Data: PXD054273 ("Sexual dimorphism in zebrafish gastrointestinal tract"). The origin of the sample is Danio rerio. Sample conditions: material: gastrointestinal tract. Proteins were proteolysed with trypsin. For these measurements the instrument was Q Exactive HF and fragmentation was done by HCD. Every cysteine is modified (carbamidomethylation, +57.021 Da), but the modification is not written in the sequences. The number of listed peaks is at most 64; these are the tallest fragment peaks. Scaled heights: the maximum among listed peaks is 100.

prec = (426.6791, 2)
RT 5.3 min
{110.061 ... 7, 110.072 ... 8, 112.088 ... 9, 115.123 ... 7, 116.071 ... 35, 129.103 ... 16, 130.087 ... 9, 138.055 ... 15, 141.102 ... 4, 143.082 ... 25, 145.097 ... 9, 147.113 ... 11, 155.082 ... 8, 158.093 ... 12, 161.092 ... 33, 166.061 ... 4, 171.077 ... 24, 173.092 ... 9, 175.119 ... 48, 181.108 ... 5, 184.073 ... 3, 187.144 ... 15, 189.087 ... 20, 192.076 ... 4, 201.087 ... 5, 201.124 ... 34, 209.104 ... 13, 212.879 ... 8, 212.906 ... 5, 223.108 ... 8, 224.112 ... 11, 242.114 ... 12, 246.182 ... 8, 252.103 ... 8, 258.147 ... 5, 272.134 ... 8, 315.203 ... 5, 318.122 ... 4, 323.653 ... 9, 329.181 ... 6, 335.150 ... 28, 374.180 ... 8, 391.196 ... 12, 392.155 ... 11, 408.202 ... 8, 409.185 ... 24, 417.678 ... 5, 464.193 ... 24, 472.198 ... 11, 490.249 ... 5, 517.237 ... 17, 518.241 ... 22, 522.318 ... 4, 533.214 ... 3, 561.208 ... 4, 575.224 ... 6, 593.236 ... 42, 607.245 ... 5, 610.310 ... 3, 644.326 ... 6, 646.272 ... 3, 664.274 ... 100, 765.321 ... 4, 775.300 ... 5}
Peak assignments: 175.119 is y1 +R, 335.150 is y2 +C, 464.193 is y3 +E, 593.236 is y4 +E, 664.274 is y5 +A, 765.321 is y6 +T, 189.087 is b2 +ST, 158.093 is y1-NH3, 318.122 is y2-NH3, 575.224 is y4-H2O, 171.077 is b2-H2O, 242.114 is b3-H2O, 161.092 is a2, 417.678 is parent-H2O 2+, 145.097 is TA-CO internal, 155.082 is TA-H2O internal, 173.092 is TA internal, 201.087 is AE internal, 112.088 is immonium R-NH3
Peptide call: STAEECR [very strong, 99%]
Error: -0.8 ppm
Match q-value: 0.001
Source protein: Lysosome-associated membrane glycoprotein 1a isoform X1 (lamp1a, A0AC58GLP8)
Residues: 364-370
Protein's organism: Danio rerio
Observed mass: 851.344 Da